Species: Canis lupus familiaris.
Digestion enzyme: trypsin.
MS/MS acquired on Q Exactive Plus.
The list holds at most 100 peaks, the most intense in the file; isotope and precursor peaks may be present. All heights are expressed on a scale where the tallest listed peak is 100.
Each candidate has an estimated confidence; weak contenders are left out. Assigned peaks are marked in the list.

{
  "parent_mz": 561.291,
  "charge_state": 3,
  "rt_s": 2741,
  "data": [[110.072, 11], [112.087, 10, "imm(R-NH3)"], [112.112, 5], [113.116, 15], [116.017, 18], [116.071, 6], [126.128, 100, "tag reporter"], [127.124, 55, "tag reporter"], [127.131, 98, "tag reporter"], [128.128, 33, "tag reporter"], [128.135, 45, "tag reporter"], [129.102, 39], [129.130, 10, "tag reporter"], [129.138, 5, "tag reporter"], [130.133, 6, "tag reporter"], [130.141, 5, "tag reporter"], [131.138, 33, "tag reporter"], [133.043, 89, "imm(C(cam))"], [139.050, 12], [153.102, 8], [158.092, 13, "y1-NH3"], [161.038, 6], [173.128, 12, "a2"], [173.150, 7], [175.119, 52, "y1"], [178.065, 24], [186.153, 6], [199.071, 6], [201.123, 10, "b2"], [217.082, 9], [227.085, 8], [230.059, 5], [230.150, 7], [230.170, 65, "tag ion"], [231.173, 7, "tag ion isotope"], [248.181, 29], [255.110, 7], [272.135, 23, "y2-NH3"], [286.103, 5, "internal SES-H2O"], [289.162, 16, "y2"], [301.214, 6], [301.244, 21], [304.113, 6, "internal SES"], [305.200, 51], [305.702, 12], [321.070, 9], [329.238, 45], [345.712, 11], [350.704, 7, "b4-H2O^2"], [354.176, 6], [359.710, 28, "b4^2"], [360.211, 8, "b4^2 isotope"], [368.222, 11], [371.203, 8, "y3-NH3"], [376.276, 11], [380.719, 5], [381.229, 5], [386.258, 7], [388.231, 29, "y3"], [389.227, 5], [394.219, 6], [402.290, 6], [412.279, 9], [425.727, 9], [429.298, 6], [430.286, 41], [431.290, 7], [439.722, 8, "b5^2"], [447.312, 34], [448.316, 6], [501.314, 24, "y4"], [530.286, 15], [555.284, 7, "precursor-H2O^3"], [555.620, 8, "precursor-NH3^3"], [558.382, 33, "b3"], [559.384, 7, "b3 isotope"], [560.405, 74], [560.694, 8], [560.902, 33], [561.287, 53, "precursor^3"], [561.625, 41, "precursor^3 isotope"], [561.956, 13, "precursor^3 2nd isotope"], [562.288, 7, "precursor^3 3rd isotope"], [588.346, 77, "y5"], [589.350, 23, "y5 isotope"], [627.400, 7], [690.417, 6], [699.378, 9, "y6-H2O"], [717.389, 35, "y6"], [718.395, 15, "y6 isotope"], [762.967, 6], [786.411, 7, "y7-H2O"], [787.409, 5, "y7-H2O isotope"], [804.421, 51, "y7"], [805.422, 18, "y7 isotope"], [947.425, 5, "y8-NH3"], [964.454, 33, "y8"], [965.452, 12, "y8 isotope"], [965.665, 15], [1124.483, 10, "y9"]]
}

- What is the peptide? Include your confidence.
  VTK[+229.1629]C[+57.0215]C[+57.0215]SESLVNR (very strong)

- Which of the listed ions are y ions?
  y1, y2, y3, y4, y5, y6, y7, y8 and y9.

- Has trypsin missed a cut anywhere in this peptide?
  The peptide has 1, after K3.

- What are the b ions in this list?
  b2, b3, b4 and b5.

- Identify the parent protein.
  Albumin (ALB, P49822), residues 497 to 508.